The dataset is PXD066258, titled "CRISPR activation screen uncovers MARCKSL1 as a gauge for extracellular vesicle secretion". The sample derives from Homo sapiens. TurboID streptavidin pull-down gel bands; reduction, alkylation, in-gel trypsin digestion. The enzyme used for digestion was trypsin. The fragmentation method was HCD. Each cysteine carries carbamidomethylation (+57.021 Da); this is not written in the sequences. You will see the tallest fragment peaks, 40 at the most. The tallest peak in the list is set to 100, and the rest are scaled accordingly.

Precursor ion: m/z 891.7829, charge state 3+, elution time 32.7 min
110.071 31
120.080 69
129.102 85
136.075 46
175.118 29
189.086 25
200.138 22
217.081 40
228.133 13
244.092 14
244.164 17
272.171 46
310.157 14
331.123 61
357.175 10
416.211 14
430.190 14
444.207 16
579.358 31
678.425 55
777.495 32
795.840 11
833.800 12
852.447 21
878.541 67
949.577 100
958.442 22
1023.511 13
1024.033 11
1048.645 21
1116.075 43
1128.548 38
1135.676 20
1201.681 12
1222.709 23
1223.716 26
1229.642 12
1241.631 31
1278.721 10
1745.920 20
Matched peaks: 120.080 (F immonium) | 129.102 (y1-H2O) | 136.075 (Y immonium) | 189.086 (a2) | 200.138 (y3-NH3++) | 217.081 (b2) | 228.133 (int NL) | 244.092 (int EN) | 331.123 (b3) | 357.175 (int ENL) | 416.211 (a4) | 444.207 (b4) | 579.358 (y4) | 678.425 (y5) | 777.495 (y6) | 878.541 (y7) | 949.577 (y8) | 1048.645 (y9) | 1135.676 (y10) | 1222.709 (y11) | 1223.716 (y11 isotope)
Putative peptide: SENLGQGDKPDYFSSVATVVYLRK (confidence 90%)
PTMs: none
Molecular formula: C119H185N31O39
Error: -6.6 ppm
Matched intensity: 66%
Cleavages seen: 11 of 23
Protein: Replication protein A 70 kDa DNA-binding subunit (RPA1, P27694)
Protein positions: 450-473
Species: Homo sapiens
Residues whose order the peaks leave open: S1-E2, G5-F13, Y21-K24